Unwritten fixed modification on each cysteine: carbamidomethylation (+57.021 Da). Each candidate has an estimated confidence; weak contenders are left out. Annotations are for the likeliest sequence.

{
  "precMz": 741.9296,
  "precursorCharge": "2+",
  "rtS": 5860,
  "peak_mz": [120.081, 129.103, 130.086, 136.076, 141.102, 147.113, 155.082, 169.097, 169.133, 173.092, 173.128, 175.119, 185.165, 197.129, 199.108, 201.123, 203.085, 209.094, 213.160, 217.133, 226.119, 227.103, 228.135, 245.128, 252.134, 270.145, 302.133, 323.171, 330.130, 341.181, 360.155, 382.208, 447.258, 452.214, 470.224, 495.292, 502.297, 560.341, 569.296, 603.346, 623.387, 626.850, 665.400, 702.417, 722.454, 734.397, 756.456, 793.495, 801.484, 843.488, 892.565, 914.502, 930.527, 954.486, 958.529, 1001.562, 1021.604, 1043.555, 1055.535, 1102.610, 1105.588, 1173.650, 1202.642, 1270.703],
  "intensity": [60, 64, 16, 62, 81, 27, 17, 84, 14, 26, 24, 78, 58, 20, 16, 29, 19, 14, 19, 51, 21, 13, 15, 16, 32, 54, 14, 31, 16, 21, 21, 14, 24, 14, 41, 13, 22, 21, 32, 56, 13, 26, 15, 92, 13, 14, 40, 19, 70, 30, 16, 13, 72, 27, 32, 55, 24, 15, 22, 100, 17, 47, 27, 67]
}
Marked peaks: no assignments
Sequence: no peptide assigned

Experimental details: The sample was digested using trypsin. MS instrument: Q Exactive | fragmentation: HCD.